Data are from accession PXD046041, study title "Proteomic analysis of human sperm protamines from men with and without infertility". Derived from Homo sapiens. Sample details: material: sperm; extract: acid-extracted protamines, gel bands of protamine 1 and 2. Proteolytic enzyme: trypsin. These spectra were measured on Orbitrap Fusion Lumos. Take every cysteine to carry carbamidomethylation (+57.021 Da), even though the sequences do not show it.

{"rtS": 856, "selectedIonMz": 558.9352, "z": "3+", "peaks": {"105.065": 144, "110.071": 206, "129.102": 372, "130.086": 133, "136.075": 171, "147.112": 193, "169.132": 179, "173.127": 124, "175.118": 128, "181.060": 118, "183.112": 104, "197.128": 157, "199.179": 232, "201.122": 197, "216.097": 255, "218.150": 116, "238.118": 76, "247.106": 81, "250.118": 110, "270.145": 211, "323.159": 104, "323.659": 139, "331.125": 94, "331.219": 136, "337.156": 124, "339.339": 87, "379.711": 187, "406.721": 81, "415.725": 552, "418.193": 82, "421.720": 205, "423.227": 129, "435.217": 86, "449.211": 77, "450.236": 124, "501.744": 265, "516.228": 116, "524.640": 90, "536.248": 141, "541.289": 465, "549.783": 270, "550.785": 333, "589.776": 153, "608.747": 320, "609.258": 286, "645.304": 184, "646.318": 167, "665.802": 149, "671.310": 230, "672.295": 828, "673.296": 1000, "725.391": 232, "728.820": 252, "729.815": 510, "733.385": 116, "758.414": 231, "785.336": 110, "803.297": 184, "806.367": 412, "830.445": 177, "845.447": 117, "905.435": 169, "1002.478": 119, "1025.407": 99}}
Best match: RYESHPVCADLQ[Deamidated]AK (80%)
Fragment assignments:
- 110.071: immonium H
- 129.102: y1-18
- 130.086: y1-17
- 136.075: immonium Y
- 147.112: y1
- 201.122: y2-17
- 218.150: y2
- 337.156: b5^2+
- 435.217: b7^2+
- 449.211: b3
- 501.744: y9^2+
- 536.248: b4
- 645.304: a5
- 673.296: b5
- 806.367: y7
- 905.435: y8
- 1002.478: y9